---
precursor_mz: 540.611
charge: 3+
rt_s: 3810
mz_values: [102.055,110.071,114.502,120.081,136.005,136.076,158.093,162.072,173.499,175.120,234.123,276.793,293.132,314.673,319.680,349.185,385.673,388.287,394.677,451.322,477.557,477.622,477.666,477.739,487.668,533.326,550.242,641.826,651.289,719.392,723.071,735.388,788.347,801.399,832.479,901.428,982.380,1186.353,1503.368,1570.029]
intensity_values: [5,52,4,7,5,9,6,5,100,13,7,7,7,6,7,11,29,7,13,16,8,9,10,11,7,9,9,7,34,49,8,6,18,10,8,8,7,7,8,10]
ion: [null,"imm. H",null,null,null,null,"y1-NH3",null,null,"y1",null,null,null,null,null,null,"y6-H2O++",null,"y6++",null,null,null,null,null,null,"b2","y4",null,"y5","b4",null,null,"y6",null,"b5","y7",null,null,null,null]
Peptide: [TMTpro]-LDADIHTNTC[Carbamidomethyl]R (0.99)
Calculated monoisotopic mass: 1618.8058 Da
Explained intensity: 45%
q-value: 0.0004
Protein match: Selenocysteine-specific elongation factor (Eefsec, Q9JHW4)
Position in protein: 420-430
Observed mass: 1618.811 Da
Order not fixed by the main ion series: L1-D2, A3-D4, N8-C10

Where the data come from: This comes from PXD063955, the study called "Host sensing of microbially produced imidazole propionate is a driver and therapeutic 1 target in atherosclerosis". The sample was taken from Mus musculus. Protease: trypsin. The spectra come from Orbitrap Fusion, and fragmentation was by HCD.